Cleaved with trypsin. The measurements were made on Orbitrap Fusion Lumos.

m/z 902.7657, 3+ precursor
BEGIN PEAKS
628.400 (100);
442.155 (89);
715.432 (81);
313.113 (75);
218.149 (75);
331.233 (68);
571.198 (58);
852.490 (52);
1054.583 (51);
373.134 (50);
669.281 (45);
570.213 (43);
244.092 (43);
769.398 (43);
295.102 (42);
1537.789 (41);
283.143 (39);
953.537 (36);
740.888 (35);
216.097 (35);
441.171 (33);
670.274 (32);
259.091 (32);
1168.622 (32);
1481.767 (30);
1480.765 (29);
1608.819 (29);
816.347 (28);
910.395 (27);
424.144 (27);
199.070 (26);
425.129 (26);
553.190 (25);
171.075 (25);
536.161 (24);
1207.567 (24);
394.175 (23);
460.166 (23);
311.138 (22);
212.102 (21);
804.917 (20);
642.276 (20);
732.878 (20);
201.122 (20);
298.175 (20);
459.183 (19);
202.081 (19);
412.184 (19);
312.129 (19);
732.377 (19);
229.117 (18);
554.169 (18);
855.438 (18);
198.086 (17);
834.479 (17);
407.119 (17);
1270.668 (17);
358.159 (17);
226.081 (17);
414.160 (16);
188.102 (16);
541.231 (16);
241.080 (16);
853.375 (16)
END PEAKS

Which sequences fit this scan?
QSNEEVFYTAGPNTNTTHSPSILAK
Estimated probability: 0.99
Other possibilities: none in contention

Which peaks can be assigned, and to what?
188.10 a2 | 198.09 b2-H2O | 199.07 b2-NH3 | 201.12 y2-NH3 | 202.08 int(SN) | 212.10 int(PN) | 216.10 b2 | 218.15 y2 | 226.08 int(NE-H2O) | 229.12 int(EV) | 241.08 int(EE-H2O) | 244.09 int(NE) | 259.09 int(EE) | 283.14 int(FY-CO) | 298.18 int(PSI) | 311.14 int(FY) | 312.13 b3-H2O | 313.11 b3-NH3 | 331.23 y3 | 358.16 int(EEV) | 373.13 int(NEE) | 394.18 int(FYT-H2O) | 412.18 int(FYT) | 441.17 b4-H2O | 442.16 b4-NH3 | 459.18 b4 | 460.17 int(SNEE) | 570.21 b5-H2O | 571.20 b5-NH3 | 628.40 y6 | 669.28 b6-H2O | 715.43 y7 | 732.38 y14-NH3++ | 732.88 y14-NH3++ M+1 | 740.89 y14++ | 769.40 y15++ | 804.92 y16++ | 816.35 b7-H2O | 834.48 y8-H2O | 852.49 y8 | 855.44 y17++ | 953.54 y9 | 1054.58 y10 | 1168.62 y11 | 1480.77 y14 | 1481.77 y14 M+1 | 1537.79 y15 | 1608.82 y16

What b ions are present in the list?
b2 and b4.

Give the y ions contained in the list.
y2, y3, y6, y7, y8, y9, y10, y11, y14, y15, y16 and y17.

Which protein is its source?
Porin (Fjoh_1779, A5FJ03), residues 230 to 254.